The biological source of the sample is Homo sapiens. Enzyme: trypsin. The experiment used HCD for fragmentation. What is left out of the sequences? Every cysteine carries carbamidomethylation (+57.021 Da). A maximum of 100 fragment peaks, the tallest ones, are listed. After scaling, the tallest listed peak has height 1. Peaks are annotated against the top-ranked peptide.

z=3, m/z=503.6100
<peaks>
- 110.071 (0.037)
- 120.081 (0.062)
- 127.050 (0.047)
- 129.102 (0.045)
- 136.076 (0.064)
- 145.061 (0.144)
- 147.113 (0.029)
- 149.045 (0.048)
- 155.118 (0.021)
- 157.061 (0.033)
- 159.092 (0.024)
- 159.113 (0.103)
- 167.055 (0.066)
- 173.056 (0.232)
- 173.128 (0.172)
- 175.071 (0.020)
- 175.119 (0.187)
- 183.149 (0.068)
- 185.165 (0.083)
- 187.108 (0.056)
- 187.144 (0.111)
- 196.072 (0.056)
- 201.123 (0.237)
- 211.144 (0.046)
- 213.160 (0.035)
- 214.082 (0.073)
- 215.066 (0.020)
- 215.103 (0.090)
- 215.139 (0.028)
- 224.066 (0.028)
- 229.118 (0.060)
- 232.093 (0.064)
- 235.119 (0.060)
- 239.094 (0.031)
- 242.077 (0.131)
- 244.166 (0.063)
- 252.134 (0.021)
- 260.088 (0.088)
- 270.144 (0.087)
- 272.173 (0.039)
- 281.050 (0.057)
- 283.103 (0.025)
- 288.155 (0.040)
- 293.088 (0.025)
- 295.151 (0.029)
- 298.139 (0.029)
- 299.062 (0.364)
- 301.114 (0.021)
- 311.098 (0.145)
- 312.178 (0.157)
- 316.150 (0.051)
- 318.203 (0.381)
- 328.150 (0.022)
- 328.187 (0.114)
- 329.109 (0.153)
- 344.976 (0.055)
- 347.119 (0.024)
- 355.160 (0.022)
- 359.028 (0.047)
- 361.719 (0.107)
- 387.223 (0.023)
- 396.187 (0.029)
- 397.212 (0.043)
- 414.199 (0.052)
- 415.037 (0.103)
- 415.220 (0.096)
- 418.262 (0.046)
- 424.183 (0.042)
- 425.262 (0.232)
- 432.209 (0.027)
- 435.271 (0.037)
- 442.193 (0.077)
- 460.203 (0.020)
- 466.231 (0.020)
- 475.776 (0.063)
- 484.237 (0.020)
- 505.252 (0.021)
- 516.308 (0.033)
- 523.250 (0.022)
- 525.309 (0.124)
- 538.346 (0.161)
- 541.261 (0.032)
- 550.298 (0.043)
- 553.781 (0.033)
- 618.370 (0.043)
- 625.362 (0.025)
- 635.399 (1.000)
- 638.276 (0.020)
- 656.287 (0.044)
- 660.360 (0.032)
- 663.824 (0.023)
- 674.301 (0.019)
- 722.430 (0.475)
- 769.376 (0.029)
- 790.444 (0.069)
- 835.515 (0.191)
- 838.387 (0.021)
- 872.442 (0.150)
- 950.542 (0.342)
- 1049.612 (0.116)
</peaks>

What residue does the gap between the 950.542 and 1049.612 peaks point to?
Observed difference: 99.070. Matching residue: valine (V). Residue mass: 99.068.

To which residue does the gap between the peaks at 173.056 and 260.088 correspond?
The separation is 87.032, consistent with serine (S) at residue mass 87.032.

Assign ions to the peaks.
y1 +R	175.119
y2 +H	312.178
y3 +I	425.262
y4 +L	538.346
y5 +P	635.399
y5++	318.203
y6 +S	722.430
y6++	361.719
y7 +L	835.515
y7++	418.262
y8 +D	950.542
y8++	475.776
y9 +V	1049.612
y9++	525.309
y11++ +SI	625.362
b2 +N[Deamidated]G	173.056
b3 +S	260.088
b4 +S	347.119
b5 +I	460.203
b7 +VD	674.301
y2-NH3	295.151
y5-NH3	618.370
y9-H2O++	516.308
b3-H2O	242.077
b4-H2O	329.109
b5-H2O	442.193
b6-H2O	541.261
b7-H2O	656.287
b8-H2O	769.376
a2	145.061
a3	232.093
a5	432.209
internal SS-H2O	157.061
internal SI-CO	173.128
internal SS	175.071
internal PL-CO	183.149
internal IV-CO	185.165
internal VD-CO	187.108
internal SI	201.123
internal PL	211.144
internal IV	213.160
internal VD	215.103
internal DL	229.118
internal SSI-H2O	270.144
internal SSI	288.155
internal DLS-H2O	298.139
internal DLS	316.150
internal IVD	328.187
internal SSIV	387.223
internal SIVD	415.220
imm(H)	110.071

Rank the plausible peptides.
N[Deamidated]GSSIVDLSPLIHR (0.99)

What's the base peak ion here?
The m/z 635.399 peak is y5, meaning the last 5 residues (PLIHR), charge 1+.

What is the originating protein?
Cation-independent mannose-6-phosphate receptor (IGF2R, P11717), residues 1656 to 1669.

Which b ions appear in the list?
b2, b3, b4, b5 and b7.

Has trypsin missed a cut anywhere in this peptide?
It has none.